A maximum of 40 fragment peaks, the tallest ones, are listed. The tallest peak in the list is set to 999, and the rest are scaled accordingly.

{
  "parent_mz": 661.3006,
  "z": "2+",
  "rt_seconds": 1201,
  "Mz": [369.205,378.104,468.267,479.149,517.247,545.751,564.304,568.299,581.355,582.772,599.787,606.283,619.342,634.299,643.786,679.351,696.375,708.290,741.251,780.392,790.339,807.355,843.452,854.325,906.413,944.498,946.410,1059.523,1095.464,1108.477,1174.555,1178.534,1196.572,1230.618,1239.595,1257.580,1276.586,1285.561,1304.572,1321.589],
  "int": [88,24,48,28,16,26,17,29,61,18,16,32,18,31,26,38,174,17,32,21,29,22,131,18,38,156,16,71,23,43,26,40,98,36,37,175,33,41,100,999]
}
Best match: M[+15.9949]DDTFDLVGHR - 99%
Modifications: oxidation on M1
Monoisotopic mass: 1320.5769 Da
Mass error: +7.4 ppm
Intensity explained: 66%
Bond coverage: 8 of 10
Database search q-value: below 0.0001
Neutral mass: 1320.587 Da
Assigned peaks:
1321.589,precursor
696.375,y6
944.498,y8
843.452,y7
369.205,y3
1059.523,y9
581.355,y5
468.267,y4
679.351,y6-NH3
741.251,b6
479.149,b4
1174.555,y10
378.104,b3
854.325,b7

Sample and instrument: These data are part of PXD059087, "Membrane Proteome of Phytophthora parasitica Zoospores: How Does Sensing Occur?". Taxon: Phytophthora nicotianae. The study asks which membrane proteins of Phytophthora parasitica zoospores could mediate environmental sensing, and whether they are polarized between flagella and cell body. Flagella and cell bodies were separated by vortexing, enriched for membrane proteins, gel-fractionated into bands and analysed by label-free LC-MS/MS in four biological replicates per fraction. Sample details: material: zoospore flagella membrane fraction; time: zoospore stage; medium: V8 liquid medium, then 2% water agar for 7 days, zoospores released in water; extract: membrane-enriched (Mem-PER), SDS-PAGE gel band in-gel tryptic digest. Cleavage enzyme: trypsin. The measurements were made on timsTOF Pro.